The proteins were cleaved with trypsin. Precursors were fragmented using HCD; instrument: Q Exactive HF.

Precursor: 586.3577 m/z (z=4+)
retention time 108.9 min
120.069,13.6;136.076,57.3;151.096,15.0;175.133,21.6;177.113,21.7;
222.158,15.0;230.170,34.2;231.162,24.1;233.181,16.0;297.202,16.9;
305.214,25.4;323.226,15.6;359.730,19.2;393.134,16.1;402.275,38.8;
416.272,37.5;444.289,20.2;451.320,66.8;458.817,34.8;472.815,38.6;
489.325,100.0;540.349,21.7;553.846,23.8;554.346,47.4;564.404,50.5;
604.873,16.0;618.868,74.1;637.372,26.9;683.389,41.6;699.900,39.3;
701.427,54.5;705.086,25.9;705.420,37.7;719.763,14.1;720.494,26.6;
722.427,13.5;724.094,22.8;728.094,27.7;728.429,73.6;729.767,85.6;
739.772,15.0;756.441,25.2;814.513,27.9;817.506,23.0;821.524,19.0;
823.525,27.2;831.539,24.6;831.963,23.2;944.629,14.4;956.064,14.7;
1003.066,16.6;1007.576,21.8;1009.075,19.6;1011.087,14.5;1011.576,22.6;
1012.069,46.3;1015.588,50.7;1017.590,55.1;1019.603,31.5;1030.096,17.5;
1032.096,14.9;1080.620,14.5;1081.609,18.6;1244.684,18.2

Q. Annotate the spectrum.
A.
immonium Y: 136.076
b1^2+: 231.162
intact tag: 305.214
b4^2+: 359.730
b5^2+: 416.272
y1: 451.320
b6^2+: 472.815
y6^2+: 489.325
y7^2+: 553.846
b7^2+: 554.346
y2: 564.404
b8^2+: 618.868
b9^2+: 683.389
y9^2+: 699.900
b4-NH3: 701.427
y4: 720.494
y10^2+: 756.441
b5-NH3: 814.513
b5: 831.539
b12-NH3^2+: 831.963
b6: 944.629

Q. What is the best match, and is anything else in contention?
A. (+304.21)-RISGLIYEETRGVLK(+304.21) - 0.99

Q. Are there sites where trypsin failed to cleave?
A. The sequence shows 2: after R1 and R11.

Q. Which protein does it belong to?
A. Histone H4 (H4c1, P62806), residues 46 to 60; number of other genes with the same peptide: 1.

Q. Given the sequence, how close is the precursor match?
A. m/z (calc) = 586.3567; error = +1.6 ppm.